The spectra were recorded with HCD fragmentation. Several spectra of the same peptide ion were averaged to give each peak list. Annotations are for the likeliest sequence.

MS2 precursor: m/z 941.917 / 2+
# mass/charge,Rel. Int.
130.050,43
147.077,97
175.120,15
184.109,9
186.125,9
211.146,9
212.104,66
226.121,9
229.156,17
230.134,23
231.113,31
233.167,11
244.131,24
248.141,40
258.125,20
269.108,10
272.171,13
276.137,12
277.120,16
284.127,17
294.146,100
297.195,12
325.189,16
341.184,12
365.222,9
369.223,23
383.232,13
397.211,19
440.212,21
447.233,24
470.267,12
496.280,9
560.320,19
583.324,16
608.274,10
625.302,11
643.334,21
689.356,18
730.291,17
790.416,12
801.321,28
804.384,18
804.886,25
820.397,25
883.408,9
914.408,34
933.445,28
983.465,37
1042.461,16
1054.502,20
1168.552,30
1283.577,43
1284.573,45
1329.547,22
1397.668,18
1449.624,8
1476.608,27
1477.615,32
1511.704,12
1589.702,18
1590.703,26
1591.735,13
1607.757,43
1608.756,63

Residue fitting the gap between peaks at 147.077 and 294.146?
Observed difference: 147.069. Matching residue: phenylalanine (F). Residue mass: 147.068.

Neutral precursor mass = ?
1881.819 Da, obtained as 2 × (m/z − 1.00728).

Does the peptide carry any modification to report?
Negative.

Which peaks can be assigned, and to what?
147.077 y1; 294.146 y2; 269.108 b2; 730.291 b7; 801.321 b8; 914.408 b9; 1042.461 b10; 1329.547 b13; 1476.608 b14; 1589.702 b15; 130.050 y1-NH3; 276.137 y2-H2O; 277.120 y2-NH3; 1477.615 b14 isotope; 1590.703 b15 isotope

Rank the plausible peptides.
MHSATSDALQDDGFLFQ - high, 99%

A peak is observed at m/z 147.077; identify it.
The ion observed at m/z 147.077 is y1. It represents the last residue (Q), charge 1+.

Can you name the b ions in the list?
b2, b7, b8, b9, b10, b13, b14 and b15.